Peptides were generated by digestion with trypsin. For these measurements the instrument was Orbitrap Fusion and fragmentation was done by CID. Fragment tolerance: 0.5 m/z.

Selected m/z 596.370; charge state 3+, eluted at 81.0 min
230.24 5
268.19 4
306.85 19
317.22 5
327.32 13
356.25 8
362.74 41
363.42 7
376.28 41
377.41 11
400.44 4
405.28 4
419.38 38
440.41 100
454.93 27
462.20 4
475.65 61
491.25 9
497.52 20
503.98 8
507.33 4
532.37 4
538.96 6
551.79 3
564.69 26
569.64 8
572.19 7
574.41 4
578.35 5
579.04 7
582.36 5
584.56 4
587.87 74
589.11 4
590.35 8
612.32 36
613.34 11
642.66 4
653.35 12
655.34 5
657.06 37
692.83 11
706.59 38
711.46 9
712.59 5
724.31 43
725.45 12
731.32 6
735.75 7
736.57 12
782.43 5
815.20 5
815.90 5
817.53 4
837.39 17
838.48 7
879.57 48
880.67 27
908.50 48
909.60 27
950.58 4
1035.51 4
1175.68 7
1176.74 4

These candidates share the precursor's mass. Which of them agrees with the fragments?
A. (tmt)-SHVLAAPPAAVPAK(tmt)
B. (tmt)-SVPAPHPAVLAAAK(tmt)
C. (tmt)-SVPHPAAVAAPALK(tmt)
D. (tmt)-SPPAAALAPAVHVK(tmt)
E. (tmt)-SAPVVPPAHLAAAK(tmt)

Option D. Totals of matched b and y ions: 4 for A, 6 for B, 7 for C, 21 for D and 7 for E.

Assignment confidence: confident
Peak identities:
y3²⁺: 306.85
b1: 317.22
b5²⁺: 327.32
y4²⁺: 356.25
b6²⁺: 362.74
y1: 376.28
y1 M+1: 377.41
b7²⁺: 419.38
y6²⁺: 440.41
b8²⁺: 454.93
y7²⁺: 475.65
y13³⁺: 491.25
y8²⁺: 532.37
b10²⁺: 538.96
b4: 582.36
prec-H2O³⁺: 590.35
y3: 612.32
y3 M+1: 613.34
b5: 653.35
b12²⁺: 657.06
b13²⁺: 706.59
y4: 711.46
y4 M+1: 712.59
b6: 724.31
b6 M+1: 725.45
y5: 782.43
b7: 837.39
b7 M+1: 838.48
y6: 879.57
y6 M+1: 880.67
b8: 908.50
b8 M+1: 909.60
y7: 950.58
b11: 1175.68
b11 M+1: 1176.74